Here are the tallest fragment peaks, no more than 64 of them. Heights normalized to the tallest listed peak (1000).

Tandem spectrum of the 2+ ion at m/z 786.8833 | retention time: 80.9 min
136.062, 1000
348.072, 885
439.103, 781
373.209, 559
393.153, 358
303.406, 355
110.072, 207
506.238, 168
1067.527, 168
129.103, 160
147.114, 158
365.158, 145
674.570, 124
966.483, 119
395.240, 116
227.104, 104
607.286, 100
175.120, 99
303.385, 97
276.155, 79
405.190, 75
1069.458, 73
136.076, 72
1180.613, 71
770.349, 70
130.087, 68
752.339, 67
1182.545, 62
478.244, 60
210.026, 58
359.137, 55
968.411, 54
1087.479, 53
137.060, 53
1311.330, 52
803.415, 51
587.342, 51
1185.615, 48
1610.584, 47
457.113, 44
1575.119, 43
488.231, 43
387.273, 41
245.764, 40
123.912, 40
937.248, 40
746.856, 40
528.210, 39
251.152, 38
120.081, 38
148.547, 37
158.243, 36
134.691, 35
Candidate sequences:
1) SN(-17.03)AHLTYSETLPEK 70%
Marked peaks: immonium H at 110.07; y1-H2O at 129.10; y1-NH3 at 130.09; immonium Y at 136.08; y1 at 147.11; y2 at 276.16; a4 at 365.16; y3 at 373.21; b4 at 393.15; a5 at 478.24; b5-H2O at 488.23; b5 at 506.24; y5 at 587.34; b6 at 607.29; b7-H2O at 752.34; b7 at 770.35; y7 at 803.42; y8 at 966.48; b9-H2O at 968.41; y9 at 1067.53; b10-H2O at 1069.46; b10 at 1087.48; y10 at 1180.61; b11-H2O at 1182.55

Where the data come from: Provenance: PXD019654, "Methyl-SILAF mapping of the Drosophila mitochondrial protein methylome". Sample organism: Drosophila melanogaster. The sample was digested using trypsin. Fragmentation | HCD.